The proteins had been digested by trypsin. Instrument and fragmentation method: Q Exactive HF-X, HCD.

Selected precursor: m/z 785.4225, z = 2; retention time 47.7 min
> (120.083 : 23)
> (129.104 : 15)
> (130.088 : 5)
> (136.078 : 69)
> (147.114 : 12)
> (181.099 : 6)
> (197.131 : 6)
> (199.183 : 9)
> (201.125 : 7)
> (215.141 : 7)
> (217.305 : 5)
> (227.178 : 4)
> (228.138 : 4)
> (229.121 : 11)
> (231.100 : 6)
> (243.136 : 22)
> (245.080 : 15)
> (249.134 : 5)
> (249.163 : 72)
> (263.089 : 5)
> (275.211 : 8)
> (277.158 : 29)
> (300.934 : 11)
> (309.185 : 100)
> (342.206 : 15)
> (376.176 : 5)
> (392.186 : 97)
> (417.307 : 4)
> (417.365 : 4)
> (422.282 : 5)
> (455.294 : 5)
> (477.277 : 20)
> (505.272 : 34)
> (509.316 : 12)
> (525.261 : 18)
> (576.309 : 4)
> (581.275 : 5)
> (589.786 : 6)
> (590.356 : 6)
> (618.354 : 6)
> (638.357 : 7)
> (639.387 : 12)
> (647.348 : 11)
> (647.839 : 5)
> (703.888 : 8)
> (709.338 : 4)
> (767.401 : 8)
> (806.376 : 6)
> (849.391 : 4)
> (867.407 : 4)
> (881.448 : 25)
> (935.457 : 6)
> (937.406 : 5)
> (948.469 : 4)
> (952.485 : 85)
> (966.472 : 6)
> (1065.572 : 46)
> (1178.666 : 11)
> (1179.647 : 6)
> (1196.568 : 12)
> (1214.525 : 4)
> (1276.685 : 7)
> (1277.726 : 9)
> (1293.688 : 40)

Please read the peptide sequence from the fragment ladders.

Precursor neutral mass is 1568.830 Da (m/z 785.4225, charge state 2+).

y series, C-terminal residue first, counted from water plus a proton (19.018):
y1 147.114: +128.096 = K
y2 275.211: +128.097 = K
y3 422.282: +147.071 = F
y4 509.316: +87.034 = S
y5 638.357: +129.041 = E
y6 767.401: +129.044 = E
y7 881.448: +114.047 = N
y8 952.485: +71.037 = A
y9 1065.572: +113.087 = L/I
y10 1178.666: +113.094 = L/I
y11 1293.688: +115.022 = D
Beyond the last y ion, up to the whole peptide (MH+): 276.15 = a gap that fits L/I + Y (order open)

The b series goes from the N-terminus, and its starting value is a proton (1.007):
b2 277.158: +276.151 = a gap that fits L/I + Y (order open)
b3 392.186: +115.028 = D
b4 505.272: +113.086 = L/I
b5 618.354: +113.082 = L/I

That gives (276.151 Da)DLLANEESFKK; these steps do not settle the rest. L is written for L/I.

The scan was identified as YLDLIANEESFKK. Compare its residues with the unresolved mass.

- YL: calculated 276.147, observed 276.151
Peptide mass: 1568.809 Da (calculated).

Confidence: secure
Labelled peaks: y(1) (147.114) | y(2) (275.211) | y(3) (422.282) | y(4) (509.316) | y(5) (638.357) | y(6) (767.401) | y(7) (881.448) | y(8) (952.485) | y(9) (1065.572) | y(10) (1178.666) | y(11) (1293.688) | y(11)++ (647.348) | y(12)++ (703.888) | b(2) (277.158) | b(3) (392.186) | b(4) (505.272) | b(5) (618.354) | y(1)-H2O (129.104) | y(1)-NH3 (130.088) | y(8)-NH3 (935.457) | a(2) (249.163) | a(4) (477.277) | internal LI-CO (199.183) | internal LD-CO (201.125) | internal LI (227.178) | internal LD (229.121) | internal LDL (342.206) | internal LDLI (455.294) | Imm-F (120.083) | Imm-Y (136.078)
Another precursor seems to contribute: EGGHTVGAGTVTEIED (2+, m/z 786.37): y(2) (263.089) | y(3) (376.176) | b(6) (581.275) | b(8) (709.338) | b(10) (867.407) | b(11) (966.472) | b(13) (1196.568)